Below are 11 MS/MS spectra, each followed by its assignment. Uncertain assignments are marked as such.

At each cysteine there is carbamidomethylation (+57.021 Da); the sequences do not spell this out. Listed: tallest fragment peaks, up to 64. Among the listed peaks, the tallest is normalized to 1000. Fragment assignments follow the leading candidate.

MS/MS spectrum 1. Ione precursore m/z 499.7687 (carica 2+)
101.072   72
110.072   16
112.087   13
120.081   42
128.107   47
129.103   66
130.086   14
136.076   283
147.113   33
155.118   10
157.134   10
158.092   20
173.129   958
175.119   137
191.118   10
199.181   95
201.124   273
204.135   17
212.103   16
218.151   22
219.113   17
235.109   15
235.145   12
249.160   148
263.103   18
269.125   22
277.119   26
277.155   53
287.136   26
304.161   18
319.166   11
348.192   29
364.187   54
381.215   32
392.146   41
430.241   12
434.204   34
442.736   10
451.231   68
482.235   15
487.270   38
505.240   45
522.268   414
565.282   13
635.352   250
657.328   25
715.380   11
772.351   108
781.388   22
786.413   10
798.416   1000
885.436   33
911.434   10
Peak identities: nothing assigned
Best match: unknown
Precursor neutral mass: 997.523 Da

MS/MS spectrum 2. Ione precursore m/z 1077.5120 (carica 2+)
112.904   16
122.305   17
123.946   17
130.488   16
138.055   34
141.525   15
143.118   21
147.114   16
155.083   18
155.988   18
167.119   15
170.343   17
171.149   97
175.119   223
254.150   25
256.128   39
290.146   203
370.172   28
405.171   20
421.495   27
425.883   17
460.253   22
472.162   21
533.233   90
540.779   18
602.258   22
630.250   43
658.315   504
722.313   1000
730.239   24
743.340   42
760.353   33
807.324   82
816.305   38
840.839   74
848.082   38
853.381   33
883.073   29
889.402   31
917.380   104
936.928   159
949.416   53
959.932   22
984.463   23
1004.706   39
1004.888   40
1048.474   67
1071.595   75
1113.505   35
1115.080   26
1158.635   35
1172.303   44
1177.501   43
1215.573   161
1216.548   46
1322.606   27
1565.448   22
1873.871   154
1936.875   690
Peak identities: nothing assigned
Best match: unknown
Precursor neutral mass: 2153.009 Da

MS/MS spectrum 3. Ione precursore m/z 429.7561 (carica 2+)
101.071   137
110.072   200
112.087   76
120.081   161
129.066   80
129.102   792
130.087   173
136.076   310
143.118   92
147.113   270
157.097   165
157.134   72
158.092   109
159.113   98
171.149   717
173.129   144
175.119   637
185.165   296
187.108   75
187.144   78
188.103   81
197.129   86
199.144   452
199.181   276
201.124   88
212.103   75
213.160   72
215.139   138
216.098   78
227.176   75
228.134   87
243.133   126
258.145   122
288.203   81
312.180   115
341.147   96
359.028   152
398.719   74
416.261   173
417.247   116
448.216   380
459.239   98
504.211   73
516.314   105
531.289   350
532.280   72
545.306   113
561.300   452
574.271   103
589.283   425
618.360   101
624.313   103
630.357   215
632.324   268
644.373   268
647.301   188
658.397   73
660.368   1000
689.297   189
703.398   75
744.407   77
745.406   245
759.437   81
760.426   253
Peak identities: {"y1 +R": 175.119, "y4 +TGD": 448.216, "y5 +I": 561.300, "y6 +V": 660.368, "y7 +V": 759.437, "b2 +VV": 199.144, "y1-17": 158.092, "y4-17^2+": 216.098, "a2": 171.149, "imm R-17": 112.087}
Best match: VVVITGDR [90%]
Mods: none; Matched intensity: 32%; Precursor neutral mass: 857.498 Da; Order taken from the database: T5-D7

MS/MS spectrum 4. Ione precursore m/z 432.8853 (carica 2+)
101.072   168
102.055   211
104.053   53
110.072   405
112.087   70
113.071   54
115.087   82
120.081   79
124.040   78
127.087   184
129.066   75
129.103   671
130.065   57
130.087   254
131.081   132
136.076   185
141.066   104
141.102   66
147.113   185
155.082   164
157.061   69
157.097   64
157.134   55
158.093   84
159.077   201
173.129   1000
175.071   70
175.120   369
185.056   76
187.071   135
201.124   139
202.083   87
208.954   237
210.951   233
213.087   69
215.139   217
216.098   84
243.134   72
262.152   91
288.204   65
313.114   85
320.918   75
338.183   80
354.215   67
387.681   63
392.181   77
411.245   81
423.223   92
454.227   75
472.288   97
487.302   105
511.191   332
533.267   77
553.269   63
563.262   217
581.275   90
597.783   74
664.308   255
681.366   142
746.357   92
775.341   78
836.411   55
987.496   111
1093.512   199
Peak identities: nothing assigned
Best match: unassigned
Precursor neutral mass: 863.756 Da

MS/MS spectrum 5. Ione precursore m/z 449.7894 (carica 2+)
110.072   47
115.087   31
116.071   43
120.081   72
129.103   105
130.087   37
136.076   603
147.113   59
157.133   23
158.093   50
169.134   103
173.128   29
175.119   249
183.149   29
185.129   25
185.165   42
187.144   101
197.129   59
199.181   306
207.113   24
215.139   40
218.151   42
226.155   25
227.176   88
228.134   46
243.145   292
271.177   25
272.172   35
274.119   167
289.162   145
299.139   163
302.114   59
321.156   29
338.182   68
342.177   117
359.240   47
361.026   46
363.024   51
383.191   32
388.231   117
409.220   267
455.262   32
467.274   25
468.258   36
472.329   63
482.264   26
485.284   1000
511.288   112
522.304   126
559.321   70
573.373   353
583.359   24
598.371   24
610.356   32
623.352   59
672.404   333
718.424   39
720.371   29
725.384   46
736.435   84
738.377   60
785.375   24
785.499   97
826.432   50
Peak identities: {"y1 +K": 147.113, "y2 +A": 218.151, "y5 +NNL": 559.321, "y6 +L": 672.404, "b2 +LL": 227.176, "y1-18": 129.103, "y1-17": 130.087, "a2": 199.181}
Best match: LLLNNLAK [80%]
Precursor neutral mass: 897.564 Da

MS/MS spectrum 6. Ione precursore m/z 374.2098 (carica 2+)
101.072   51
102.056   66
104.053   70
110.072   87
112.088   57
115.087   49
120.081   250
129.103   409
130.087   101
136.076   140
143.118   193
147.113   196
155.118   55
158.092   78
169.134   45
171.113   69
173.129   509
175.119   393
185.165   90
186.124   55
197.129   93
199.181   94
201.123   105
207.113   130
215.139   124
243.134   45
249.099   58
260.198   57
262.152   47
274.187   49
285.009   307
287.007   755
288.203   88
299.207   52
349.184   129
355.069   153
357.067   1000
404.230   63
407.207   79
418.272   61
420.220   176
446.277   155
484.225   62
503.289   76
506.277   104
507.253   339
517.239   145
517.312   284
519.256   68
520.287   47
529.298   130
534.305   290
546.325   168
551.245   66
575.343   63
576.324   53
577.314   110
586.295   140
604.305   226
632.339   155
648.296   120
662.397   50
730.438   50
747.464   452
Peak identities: nothing assigned
Best match: unknown
Precursor neutral mass: 746.405 Da

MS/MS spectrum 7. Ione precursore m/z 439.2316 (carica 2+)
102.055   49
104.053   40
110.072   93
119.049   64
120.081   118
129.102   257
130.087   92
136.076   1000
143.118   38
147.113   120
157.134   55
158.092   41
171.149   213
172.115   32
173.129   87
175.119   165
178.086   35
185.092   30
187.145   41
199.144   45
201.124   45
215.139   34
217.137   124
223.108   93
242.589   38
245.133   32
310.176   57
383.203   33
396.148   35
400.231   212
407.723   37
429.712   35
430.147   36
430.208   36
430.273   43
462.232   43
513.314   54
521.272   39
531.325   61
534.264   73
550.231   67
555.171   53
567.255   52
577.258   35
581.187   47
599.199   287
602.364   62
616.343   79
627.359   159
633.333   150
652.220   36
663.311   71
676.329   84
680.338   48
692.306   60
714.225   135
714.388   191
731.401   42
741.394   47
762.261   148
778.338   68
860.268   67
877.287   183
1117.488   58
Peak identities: {"y1 +R": 175.119, "y3 +PQ": 400.231, "y4 +L": 513.314, "y5 +N": 627.359, "y6 +S": 714.388, "y1-17": 158.092, "y3-17": 383.203, "a2": 223.108, "imm Y": 136.076}
Best match: YSNLPQR [90%]
Mods: none; Matched intensity: 32%; Precursor neutral mass: 876.449 Da; Order taken from the database: P5-Q6

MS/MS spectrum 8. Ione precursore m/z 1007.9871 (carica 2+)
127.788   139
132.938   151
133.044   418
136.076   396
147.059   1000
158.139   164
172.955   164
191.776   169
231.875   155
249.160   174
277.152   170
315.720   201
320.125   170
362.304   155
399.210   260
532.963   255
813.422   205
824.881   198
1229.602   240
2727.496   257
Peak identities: nothing assigned
Best match: no confident match
Precursor neutral mass: 2013.960 Da

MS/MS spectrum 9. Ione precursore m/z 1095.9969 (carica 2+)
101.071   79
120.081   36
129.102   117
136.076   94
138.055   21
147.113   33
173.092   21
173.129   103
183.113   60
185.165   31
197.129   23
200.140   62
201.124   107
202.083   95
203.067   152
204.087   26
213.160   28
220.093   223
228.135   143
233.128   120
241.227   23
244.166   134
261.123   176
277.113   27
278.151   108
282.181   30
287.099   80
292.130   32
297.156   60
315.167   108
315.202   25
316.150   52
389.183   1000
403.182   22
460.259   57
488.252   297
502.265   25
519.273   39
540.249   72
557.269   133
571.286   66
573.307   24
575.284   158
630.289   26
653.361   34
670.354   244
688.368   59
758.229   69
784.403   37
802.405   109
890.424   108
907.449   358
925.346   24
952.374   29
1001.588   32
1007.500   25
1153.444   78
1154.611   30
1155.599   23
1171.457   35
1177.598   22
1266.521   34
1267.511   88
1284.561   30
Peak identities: nothing assigned
Best match: no reliable match
Precursor neutral mass: 2189.979 Da

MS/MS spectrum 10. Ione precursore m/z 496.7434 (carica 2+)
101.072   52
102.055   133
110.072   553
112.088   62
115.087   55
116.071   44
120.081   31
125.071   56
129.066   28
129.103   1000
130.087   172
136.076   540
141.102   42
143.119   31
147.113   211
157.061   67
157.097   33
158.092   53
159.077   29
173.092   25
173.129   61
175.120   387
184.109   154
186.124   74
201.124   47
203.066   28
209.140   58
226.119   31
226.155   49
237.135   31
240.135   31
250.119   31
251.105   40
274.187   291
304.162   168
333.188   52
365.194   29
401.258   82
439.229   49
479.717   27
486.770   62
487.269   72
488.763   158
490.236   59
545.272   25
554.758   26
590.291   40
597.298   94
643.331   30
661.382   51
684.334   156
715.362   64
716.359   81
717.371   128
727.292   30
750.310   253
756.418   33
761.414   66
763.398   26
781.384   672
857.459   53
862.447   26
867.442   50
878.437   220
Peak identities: {"y1 +R": 175.120, "y3 +SA": 333.188, "y5 +TY": 597.298, "y6 +S": 684.334, "y7 +P": 781.384, "y8 +P": 878.437, "y1-17": 158.092, "a2": 184.109, "imm R-17": 112.088, "imm Y": 136.076}
Best match: NPPSTYSAR [90%]
Mods: none; Matched intensity: 32%; Precursor neutral mass: 991.472 Da; Order taken from the database: T5-Y6, S7-A8

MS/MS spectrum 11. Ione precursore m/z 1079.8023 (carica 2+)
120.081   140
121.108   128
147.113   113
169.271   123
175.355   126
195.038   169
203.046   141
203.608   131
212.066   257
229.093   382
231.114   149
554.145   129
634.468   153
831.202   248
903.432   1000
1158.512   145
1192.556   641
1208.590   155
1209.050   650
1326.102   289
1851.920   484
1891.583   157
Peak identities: nothing assigned
Best match: no reliable match
Precursor neutral mass: 2157.590 Da

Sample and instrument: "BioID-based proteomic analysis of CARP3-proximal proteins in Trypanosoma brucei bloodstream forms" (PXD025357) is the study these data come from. Organism of origin: Trypanosoma brucei. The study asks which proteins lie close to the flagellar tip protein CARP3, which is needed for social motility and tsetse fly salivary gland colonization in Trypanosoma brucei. Proteins were digested with trypsin. The spectra were recorded on Q Exactive. Processing: isotope clusters collapsed and converted to charge 1; other peaks left as measured.